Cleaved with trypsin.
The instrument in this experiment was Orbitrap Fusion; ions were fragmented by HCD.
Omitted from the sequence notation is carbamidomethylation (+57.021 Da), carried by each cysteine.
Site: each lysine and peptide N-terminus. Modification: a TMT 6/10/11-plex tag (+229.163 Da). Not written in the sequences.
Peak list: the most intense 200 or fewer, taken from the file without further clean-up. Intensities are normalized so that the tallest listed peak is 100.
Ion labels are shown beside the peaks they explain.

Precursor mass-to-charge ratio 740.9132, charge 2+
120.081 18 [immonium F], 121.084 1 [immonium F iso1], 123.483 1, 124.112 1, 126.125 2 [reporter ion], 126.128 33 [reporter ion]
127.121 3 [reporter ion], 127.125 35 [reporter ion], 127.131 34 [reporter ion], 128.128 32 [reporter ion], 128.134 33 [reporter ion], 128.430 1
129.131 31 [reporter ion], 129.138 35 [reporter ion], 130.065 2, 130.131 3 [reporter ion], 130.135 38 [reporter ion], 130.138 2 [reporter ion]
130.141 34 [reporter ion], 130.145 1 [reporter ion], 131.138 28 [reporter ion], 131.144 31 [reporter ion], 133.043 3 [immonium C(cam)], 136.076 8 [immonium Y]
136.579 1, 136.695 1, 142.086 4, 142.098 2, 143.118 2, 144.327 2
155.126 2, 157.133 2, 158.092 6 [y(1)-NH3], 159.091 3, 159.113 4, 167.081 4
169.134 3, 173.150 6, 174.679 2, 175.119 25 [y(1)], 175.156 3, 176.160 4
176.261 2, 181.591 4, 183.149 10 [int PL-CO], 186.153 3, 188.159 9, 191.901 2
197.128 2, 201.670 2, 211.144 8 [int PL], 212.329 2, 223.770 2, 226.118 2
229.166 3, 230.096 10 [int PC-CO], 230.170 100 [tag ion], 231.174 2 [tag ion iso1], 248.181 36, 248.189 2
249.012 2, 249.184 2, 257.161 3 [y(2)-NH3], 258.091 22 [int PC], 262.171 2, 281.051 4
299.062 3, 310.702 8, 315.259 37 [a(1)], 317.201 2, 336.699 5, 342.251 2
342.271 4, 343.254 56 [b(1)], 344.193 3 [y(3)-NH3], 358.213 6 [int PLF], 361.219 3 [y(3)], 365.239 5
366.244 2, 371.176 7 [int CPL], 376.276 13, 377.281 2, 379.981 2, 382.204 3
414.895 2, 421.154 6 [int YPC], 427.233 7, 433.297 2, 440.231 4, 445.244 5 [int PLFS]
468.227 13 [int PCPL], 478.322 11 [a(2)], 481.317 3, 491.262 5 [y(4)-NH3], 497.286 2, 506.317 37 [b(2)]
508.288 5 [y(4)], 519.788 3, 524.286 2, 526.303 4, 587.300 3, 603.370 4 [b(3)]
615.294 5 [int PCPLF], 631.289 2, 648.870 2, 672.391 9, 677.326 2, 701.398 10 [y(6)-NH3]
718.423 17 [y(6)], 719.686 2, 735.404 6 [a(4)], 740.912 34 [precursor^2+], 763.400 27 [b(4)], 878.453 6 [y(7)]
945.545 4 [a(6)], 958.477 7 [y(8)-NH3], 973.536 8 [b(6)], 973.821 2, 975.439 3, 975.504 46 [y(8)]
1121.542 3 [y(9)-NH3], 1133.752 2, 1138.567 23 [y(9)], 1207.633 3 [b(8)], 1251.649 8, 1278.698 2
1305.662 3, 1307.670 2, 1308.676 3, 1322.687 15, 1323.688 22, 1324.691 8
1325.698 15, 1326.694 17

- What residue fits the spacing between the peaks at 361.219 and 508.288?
  They sit 147.069 apart, and that matches phenylalanine (F) (residue mass 147.068).

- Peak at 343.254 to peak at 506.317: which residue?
  The residue mass of tyrosine (Y) is 163.063, which matches the gap of 163.063.

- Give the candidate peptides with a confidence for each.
  LYPCPLFSVR
Probability: 0.99

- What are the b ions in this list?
  b1, b2, b3, b4, b6 and b8.

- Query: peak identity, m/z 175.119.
  m/z 175.119 is labelled y(1), which refers to the last residue (R), charge 1+.

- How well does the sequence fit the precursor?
  Against the calculated m/z of 740.9128, the error is +0.5 ppm.

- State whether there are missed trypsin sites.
  None were missed.